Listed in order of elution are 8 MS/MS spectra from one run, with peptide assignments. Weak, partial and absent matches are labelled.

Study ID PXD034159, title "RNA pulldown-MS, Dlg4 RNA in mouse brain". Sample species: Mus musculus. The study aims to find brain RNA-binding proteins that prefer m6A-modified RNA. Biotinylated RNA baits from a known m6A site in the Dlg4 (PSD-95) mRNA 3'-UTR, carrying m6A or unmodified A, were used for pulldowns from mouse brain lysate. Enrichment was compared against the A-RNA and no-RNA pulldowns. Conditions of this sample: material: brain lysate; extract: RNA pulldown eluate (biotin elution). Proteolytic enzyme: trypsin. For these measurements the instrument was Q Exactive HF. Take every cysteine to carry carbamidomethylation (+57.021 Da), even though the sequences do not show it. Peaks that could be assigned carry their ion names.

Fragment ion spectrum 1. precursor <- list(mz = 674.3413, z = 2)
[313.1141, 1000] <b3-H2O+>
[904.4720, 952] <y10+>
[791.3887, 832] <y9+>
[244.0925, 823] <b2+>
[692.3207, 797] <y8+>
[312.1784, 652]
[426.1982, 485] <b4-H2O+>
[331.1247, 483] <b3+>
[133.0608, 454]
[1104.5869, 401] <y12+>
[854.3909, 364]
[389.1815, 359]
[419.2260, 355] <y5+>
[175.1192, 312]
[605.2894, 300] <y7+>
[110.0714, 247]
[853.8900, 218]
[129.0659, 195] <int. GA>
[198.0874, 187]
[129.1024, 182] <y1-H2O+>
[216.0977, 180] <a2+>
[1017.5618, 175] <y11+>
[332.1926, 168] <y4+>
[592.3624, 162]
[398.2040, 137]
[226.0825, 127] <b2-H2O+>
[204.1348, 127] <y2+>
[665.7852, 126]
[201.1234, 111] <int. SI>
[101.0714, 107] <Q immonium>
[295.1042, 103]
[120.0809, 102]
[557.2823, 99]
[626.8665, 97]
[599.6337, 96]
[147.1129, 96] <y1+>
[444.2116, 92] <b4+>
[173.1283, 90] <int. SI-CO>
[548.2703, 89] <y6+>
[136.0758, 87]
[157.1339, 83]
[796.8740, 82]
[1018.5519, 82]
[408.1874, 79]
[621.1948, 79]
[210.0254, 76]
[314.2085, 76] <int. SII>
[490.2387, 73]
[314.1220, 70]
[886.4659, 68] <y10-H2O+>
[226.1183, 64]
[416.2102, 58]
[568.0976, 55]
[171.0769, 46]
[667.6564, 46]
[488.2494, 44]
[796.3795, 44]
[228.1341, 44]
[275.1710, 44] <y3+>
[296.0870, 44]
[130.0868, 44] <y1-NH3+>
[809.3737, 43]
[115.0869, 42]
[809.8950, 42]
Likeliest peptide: N[+0.9840]QSIIVSGESGAGK
How sure: 90%
Lower-ranked matches: NQ[+0.9840]SIIVSGESGAGK, probability 10%
These differ only in where the modification sits.

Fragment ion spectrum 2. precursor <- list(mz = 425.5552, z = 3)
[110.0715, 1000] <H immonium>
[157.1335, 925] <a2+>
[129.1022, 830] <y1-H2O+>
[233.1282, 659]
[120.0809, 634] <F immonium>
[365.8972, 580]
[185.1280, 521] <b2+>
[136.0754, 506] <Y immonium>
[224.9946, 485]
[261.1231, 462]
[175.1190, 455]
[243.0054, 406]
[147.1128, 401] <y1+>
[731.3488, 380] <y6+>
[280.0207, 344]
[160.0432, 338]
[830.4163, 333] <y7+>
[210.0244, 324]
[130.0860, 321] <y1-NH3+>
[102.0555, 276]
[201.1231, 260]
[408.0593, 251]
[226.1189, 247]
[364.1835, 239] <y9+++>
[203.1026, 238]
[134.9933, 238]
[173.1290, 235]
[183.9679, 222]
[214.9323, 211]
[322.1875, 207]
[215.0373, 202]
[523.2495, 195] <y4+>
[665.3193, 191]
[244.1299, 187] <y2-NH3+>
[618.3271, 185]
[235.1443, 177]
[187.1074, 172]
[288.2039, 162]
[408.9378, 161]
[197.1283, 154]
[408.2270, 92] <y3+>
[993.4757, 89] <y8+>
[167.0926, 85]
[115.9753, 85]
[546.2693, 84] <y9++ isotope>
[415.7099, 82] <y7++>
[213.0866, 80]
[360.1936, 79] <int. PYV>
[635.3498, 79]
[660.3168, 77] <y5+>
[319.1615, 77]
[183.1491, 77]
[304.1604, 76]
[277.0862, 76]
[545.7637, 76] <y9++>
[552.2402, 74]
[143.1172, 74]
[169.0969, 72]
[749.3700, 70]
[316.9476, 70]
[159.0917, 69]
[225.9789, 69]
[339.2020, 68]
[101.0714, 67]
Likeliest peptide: IAPYVAHN[+0.9840]FNK
How sure: 85%
Lower-ranked matches: IAPYVAHNFN[+0.9840]K, probability 15%
These differ only in where the modification sits.

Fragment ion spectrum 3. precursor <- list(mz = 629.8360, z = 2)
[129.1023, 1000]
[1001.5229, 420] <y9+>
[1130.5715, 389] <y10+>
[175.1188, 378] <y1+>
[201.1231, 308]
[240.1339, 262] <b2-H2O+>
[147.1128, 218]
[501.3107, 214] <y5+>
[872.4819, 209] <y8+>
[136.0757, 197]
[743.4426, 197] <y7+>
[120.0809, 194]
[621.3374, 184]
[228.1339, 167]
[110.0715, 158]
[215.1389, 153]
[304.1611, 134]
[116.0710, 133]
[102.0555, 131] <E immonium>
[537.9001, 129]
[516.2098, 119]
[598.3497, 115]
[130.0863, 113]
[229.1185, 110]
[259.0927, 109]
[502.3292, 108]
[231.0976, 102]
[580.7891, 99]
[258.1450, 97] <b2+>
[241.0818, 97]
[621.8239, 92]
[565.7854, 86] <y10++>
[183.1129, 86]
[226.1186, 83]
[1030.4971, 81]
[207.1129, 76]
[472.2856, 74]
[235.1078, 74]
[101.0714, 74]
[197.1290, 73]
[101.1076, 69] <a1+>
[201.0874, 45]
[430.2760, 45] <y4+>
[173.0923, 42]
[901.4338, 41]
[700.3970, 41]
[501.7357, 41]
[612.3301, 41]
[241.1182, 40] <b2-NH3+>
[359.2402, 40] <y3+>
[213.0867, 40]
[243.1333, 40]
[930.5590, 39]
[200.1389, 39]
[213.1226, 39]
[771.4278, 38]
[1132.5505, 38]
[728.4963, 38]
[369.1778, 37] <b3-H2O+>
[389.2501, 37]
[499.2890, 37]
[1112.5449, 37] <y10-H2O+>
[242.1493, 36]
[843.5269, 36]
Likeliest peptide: KEEELQ[+0.9840]AALAR
How sure: 98%

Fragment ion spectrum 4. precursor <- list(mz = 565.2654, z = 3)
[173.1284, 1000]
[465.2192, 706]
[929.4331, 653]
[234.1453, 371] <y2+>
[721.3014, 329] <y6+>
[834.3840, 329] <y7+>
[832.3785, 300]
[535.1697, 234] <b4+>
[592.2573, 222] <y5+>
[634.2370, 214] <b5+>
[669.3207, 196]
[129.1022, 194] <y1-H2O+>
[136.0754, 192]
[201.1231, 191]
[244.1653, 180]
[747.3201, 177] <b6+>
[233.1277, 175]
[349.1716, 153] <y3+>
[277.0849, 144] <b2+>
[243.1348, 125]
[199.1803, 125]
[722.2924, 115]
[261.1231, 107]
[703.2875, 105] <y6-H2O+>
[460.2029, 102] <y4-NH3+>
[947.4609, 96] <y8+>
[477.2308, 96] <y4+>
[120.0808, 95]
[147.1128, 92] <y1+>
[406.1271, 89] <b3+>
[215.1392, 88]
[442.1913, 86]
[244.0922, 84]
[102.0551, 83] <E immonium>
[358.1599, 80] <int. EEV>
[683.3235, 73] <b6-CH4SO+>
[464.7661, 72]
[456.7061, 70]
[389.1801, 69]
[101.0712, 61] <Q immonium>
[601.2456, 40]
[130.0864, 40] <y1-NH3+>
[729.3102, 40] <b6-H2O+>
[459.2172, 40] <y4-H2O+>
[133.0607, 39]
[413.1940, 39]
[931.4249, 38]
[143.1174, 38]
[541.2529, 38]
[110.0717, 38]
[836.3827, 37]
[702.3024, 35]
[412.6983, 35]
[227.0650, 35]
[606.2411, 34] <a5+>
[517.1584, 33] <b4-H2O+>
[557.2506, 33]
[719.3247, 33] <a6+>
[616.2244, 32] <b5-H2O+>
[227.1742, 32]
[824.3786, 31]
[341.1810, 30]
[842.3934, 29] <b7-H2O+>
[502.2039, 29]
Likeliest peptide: M[+15.9949]EEEVLLLEDQN[+0.9840]SK
How sure: 99%

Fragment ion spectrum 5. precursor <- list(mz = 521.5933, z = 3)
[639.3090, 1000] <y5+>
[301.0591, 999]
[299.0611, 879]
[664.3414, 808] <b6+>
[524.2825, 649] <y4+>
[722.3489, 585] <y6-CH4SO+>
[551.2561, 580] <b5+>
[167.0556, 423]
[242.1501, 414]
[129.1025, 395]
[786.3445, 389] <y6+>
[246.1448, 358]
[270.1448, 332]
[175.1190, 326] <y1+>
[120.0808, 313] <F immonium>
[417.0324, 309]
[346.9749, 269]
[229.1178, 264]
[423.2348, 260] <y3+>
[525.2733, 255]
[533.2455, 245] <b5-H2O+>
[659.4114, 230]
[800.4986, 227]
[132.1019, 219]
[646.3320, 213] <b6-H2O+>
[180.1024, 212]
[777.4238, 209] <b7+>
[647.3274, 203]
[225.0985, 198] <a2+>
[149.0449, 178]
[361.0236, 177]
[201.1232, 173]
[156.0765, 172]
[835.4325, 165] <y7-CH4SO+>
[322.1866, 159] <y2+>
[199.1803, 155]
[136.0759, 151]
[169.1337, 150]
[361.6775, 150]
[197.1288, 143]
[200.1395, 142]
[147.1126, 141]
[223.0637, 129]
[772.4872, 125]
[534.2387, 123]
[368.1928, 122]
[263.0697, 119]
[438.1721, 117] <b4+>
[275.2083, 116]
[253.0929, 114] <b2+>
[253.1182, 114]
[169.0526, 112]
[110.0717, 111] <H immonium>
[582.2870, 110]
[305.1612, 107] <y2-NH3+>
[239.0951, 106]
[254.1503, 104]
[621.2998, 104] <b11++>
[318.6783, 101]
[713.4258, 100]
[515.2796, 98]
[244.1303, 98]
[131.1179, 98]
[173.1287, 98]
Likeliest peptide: N[+0.9840]HQGLLLM[+15.9949]DTTFR
How sure: 98%

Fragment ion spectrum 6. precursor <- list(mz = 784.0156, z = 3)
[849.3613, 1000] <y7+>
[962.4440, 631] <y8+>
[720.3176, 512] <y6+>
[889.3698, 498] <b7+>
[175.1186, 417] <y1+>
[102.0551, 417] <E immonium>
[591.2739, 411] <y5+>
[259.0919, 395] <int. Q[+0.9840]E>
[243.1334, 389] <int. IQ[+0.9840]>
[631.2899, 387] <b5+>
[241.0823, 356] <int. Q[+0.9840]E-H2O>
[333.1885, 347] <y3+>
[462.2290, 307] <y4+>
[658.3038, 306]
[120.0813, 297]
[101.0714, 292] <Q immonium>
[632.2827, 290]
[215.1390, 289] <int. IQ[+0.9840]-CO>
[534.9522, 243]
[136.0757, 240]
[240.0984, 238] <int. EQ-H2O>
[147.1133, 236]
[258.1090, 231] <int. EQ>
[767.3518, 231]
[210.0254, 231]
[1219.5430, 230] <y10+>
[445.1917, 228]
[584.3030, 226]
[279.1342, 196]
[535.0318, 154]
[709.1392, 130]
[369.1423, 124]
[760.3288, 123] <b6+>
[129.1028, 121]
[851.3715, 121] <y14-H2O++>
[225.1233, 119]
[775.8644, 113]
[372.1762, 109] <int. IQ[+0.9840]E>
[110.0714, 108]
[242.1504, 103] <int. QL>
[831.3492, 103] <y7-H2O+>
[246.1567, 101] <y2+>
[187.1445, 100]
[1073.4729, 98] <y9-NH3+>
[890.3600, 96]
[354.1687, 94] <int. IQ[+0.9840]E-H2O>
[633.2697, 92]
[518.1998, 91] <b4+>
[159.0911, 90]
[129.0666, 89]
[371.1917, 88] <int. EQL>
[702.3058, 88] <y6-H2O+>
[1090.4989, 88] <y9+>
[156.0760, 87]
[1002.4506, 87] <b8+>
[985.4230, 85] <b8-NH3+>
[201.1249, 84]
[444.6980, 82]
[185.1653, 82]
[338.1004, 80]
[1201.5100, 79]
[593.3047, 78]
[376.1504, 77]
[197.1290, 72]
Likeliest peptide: M[+15.9949]QQNIQ[+0.9840]ELEEQLEEEESAR
How sure: 95%

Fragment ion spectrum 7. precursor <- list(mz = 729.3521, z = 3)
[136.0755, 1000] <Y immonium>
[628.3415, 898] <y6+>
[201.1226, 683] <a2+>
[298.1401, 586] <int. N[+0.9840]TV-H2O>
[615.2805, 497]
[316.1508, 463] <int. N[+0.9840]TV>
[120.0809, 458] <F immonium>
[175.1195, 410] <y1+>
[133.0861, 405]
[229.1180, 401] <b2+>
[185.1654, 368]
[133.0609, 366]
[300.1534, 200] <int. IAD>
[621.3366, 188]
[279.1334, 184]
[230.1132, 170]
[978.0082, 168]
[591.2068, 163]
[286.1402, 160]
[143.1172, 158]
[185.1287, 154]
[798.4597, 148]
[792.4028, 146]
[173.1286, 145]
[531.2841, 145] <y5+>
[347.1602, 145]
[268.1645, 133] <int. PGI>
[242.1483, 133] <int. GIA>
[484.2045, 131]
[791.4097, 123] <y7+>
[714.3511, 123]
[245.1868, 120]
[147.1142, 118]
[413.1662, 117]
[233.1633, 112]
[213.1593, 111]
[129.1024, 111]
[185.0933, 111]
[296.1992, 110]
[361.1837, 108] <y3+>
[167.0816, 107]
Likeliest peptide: DLFAN[+0.9840]TVLSGGSTMYPGIADR
How sure: 75%

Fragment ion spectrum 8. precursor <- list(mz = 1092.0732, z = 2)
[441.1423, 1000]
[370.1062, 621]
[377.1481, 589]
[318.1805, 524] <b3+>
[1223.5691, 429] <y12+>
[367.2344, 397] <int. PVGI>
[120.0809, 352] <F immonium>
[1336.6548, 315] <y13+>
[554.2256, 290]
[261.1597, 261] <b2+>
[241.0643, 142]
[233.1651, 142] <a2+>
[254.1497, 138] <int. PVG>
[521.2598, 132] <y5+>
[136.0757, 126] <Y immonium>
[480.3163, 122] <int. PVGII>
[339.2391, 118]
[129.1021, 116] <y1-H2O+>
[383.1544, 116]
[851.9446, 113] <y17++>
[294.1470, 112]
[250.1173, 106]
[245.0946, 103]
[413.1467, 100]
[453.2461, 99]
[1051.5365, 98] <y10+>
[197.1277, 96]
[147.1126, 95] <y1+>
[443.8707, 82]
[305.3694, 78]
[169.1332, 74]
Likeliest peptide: IFGYPVGIIGN[+0.9840]NGVLFSESAK
How sure: 65%
Lower-ranked matches: IFGYPVGIIGNN[+0.9840]GVLFSESAK, probability 20%
These differ only in where the modification sits.